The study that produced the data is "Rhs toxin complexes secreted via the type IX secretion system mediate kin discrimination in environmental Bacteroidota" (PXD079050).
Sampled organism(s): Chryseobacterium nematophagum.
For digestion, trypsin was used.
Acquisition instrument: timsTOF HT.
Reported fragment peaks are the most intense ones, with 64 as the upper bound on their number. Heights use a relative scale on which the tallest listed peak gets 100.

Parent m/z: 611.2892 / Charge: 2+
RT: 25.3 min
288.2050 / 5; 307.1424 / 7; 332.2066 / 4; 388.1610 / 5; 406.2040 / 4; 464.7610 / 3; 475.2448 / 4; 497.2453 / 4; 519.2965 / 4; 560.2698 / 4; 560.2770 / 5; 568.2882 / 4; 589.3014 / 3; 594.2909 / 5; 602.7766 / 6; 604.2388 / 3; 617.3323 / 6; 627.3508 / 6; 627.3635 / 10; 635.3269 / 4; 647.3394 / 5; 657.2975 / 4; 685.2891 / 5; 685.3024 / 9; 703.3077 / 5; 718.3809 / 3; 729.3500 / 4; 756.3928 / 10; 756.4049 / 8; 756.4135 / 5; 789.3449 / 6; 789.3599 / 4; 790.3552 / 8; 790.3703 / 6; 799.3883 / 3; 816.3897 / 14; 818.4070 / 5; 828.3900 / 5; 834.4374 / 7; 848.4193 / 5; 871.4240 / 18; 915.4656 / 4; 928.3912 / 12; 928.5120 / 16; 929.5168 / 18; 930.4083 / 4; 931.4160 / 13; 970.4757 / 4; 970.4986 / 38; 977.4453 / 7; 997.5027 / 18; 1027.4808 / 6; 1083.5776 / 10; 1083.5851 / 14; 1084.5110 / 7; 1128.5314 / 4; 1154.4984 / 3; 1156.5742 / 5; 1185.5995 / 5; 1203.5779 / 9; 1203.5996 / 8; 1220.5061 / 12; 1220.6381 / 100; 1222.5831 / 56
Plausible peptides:
1) HGAQSFGAGN[Deamidated]FK [about even]
Fragment ions: y6 594.2909 | prec-NH3 2+ 602.7766 | b7 685.3024 | y8 828.3900 | b10 928.3912 | y10 1027.4808 | y11 1084.5110